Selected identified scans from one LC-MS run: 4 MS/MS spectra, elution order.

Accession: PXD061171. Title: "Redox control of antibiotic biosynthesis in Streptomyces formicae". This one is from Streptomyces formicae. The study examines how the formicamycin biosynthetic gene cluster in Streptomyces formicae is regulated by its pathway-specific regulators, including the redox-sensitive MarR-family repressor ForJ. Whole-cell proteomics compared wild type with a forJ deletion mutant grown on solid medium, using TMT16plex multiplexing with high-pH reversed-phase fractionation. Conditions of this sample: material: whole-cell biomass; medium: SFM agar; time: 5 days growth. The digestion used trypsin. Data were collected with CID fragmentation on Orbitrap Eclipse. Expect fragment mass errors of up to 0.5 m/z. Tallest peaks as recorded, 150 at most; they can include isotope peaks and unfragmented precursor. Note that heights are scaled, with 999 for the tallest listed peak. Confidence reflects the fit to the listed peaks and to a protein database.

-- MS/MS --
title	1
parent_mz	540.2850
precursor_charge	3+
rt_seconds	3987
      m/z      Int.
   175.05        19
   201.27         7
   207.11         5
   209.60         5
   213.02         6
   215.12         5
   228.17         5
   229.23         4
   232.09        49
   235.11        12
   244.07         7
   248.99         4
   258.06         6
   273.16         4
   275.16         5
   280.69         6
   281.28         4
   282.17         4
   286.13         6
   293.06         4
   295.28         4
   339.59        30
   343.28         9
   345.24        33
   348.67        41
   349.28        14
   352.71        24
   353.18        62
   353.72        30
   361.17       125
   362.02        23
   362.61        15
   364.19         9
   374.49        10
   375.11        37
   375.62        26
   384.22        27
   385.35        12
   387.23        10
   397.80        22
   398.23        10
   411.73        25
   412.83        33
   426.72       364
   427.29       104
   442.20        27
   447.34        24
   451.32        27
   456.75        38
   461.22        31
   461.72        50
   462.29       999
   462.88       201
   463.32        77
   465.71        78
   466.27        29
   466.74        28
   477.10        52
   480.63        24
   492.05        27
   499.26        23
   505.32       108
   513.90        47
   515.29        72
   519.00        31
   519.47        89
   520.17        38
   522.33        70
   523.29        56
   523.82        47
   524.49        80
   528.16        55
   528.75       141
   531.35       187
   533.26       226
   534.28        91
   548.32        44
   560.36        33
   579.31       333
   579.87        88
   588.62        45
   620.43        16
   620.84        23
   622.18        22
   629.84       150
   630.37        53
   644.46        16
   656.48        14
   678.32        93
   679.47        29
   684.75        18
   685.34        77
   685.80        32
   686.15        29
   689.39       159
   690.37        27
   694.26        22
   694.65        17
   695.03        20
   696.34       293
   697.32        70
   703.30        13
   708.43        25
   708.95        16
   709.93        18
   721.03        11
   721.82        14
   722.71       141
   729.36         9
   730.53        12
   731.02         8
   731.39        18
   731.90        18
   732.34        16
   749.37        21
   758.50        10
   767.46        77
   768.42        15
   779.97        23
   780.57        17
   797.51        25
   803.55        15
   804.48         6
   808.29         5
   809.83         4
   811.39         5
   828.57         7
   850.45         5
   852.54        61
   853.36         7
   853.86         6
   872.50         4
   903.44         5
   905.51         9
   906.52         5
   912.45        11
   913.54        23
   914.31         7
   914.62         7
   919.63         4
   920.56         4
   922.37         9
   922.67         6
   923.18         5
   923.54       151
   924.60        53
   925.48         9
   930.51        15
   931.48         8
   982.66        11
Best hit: [+304.2071]-AALEYAYATEGR (near certain)
Explained intensity: 53% | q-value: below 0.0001
Fragment assignments:
| m/z | ion |
|---|---|
| 348.67 | y6^2 |
| 361.17 | y3 |
| 362.02 | y3+i |
| 384.22 | y7^2 |
| 426.72 | b5^2 |
| 447.34 | b2 |
| 462.29 | y4 or b6^2 |
| 465.71 | y8^2 |
| 515.29 | y5-H2O |
| 533.26 | y5 |
| 534.28 | y5+i |
| 560.36 | b3 |
| 579.31 | b8^2 |
| 629.84 | b9^2 |
| 678.32 | y6-H2O |
| 679.47 | y6-H2O+i |
| 689.39 | b4 |
| 690.37 | b4+i |
| 696.34 | y6 |
| 697.32 | y6+i |
| 722.71 | b11^2 |
| 767.46 | y7 |
| 768.42 | y7+i |
| 852.54 | b5 |
| 853.36 | b5+i |
| 923.54 | b6 |
| 924.60 | b6+i |

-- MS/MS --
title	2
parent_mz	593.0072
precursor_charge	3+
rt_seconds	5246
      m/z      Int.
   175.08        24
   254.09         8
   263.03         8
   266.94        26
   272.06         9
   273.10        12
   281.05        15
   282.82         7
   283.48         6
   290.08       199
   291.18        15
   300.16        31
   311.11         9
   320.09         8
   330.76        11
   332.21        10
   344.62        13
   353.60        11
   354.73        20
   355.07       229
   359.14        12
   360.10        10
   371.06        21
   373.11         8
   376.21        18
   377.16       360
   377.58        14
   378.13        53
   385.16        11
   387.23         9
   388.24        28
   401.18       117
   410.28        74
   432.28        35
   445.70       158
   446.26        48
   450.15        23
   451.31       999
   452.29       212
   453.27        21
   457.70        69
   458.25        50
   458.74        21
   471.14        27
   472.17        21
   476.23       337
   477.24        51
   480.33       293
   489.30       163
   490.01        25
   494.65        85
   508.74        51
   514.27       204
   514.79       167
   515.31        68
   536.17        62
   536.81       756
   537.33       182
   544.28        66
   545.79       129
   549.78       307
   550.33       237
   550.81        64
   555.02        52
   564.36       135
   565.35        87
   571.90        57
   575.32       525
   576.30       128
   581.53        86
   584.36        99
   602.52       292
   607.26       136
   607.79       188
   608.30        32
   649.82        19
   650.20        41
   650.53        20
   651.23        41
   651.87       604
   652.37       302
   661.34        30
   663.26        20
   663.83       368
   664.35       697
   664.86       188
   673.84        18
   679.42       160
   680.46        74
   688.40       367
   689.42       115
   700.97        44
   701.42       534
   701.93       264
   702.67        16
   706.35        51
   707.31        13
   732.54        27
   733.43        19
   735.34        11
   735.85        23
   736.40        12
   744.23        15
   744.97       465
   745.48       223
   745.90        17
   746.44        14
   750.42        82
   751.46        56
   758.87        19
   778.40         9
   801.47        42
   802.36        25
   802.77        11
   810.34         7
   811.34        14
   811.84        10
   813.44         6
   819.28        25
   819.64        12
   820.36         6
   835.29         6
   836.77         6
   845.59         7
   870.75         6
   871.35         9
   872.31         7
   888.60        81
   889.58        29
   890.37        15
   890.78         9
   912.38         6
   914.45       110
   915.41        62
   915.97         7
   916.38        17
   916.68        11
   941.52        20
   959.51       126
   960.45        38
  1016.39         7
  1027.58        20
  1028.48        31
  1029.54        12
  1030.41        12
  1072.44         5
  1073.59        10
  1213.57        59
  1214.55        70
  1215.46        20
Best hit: [+304.2071]-VMDTYLADIK[+304.2071] (very likely)
Explained intensity: 25% | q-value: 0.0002
Fragment assignments:
| m/z | ion |
|---|---|
| 432.28 | y5^2 |
| 451.31 | y1 |
| 452.29 | y1+i |
| 457.70 | b5^2 |
| 514.27 | b6^2 or y6^2 |
| 549.78 | b7^2 |
| 564.36 | y2 or y7^2 |
| 607.79 | b8^2 |
| 650.53 | b3 |
| 661.34 | y3-H2O |
| 664.35 | b9^2 |
| 679.42 | y3 |
| 680.46 | y3+i |
| 732.54 | y4-H2O |
| 750.42 | y4 |
| 914.45 | b5 |
| 915.41 | b5+i |
| 1213.57 | b8 |

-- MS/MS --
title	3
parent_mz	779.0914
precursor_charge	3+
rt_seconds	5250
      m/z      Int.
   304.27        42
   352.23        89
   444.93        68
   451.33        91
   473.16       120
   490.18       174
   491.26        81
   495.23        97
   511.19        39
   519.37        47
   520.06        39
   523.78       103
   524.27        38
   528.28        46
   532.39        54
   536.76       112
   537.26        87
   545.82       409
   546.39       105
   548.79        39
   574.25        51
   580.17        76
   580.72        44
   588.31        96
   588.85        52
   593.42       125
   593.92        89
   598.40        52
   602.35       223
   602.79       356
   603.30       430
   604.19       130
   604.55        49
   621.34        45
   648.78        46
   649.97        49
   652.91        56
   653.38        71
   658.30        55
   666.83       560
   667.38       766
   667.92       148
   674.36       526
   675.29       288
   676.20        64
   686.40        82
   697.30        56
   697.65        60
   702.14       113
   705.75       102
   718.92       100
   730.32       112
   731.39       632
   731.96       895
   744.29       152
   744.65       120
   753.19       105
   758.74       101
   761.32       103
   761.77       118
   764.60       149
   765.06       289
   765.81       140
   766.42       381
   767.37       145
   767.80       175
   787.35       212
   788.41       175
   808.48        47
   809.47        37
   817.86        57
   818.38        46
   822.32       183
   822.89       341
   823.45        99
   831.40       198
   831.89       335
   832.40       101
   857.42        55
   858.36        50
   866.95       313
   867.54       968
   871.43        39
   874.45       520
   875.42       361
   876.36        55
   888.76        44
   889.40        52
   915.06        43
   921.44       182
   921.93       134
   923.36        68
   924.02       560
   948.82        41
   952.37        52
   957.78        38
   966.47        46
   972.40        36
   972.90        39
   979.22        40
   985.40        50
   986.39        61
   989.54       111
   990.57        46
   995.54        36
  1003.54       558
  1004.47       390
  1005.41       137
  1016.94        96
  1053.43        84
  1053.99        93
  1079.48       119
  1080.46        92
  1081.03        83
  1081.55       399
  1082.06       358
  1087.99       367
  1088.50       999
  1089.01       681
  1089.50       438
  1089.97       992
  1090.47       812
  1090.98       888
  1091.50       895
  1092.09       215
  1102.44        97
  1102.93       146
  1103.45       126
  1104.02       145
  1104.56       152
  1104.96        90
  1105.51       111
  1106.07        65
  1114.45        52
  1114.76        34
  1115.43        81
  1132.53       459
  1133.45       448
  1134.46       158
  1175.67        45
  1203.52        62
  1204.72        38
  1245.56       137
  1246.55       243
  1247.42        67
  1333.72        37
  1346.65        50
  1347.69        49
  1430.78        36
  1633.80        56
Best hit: [+304.2071]-RLEAGGTTLEESLALWER (near certain)
Explained intensity: 33% | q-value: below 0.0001
Fragment assignments:
| m/z | ion |
|---|---|
| 304.27 | y2 |
| 352.23 | b3^2 |
| 473.16 | y3-NH3 |
| 490.18 | y3 |
| 495.23 | b7^2 |
| 545.82 | b8^2 |
| 546.39 | a2 |
| 593.42 | b9-H2O^2 |
| 602.79 | b9^2 |
| 603.30 | y4 |
| 604.19 | y4+i |
| 667.38 | b10^2 |
| 674.36 | y5 |
| 675.29 | y5+i |
| 686.40 | b3-NH3 |
| 731.39 | b11^2 |
| 753.19 | y13^2 |
| 787.35 | y6 |
| 831.89 | b13^2 |
| 857.42 | y7-NH3 |
| 866.95 | b14^2 |
| 871.43 | b6-NH3 |
| 874.45 | y7 |
| 875.42 | y7+i |
| 989.54 | b7 |
| 990.57 | b7+i |
| 1003.54 | y8 |
| 1004.47 | y8+i |
| 1081.55 | b17^2 |
| 1090.47 | b8 |
| 1132.53 | y9 |
| 1245.56 | y10 |
| 1346.65 | y11 |
| 1347.69 | y11+i |

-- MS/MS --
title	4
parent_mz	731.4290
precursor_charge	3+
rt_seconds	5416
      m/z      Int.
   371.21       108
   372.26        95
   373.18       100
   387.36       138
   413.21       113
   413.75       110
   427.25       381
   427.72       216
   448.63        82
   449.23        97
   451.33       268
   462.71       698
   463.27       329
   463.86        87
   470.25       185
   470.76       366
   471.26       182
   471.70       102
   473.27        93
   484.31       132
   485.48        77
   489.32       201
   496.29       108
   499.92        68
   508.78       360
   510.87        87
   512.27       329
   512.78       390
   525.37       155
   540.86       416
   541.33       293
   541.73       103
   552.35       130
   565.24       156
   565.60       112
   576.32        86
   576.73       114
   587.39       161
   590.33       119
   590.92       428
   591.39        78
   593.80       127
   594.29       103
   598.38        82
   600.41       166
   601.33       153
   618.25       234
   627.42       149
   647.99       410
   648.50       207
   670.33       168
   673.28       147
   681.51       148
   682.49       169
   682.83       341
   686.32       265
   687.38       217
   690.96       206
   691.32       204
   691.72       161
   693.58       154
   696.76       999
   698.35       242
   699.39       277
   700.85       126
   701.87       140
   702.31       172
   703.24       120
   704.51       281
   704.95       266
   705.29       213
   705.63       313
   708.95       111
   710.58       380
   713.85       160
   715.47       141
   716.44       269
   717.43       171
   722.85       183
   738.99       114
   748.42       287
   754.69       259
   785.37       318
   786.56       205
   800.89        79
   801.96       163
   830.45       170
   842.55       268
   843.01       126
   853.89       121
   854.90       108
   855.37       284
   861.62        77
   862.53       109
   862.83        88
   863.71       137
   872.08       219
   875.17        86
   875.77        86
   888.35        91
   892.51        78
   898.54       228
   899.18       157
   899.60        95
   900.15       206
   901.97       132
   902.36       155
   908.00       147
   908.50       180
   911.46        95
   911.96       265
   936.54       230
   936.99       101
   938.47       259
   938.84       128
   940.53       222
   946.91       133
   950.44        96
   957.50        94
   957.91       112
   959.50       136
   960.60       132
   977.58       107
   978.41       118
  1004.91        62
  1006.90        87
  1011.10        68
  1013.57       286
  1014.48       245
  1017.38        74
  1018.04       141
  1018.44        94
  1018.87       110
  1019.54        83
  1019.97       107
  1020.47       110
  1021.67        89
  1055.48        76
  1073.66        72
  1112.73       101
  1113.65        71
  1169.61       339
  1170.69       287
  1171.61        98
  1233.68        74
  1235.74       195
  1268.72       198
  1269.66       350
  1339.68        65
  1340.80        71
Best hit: [+304.2071]-LAGLGHAVGVDISAPLLER (near certain)
Explained intensity: 22% | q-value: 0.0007
Fragment assignments:
| m/z | ion |
|---|---|
| 427.25 | b6^2 |
| 462.71 | b7^2 |
| 489.32 | b2 |
| 512.78 | b8^2 |
| 540.86 | b9^2 |
| 590.33 | b10^2 |
| 627.42 | y5 |
| 647.99 | b11^2 |
| 670.33 | y13^2 |
| 698.35 | y6 |
| 704.51 | b12^2 |
| 716.44 | b5 |
| 738.99 | y14^2 or b13-H2O^2 |
| 785.37 | y7 |
| 786.56 | y7+i |
| 898.54 | y8 |
| 1013.57 | y9 |
| 1112.73 | y10 |
| 1113.65 | y10+i |
| 1169.61 | y11 |
| 1170.69 | y11+i |
| 1268.72 | y12 |
| 1339.68 | y13 |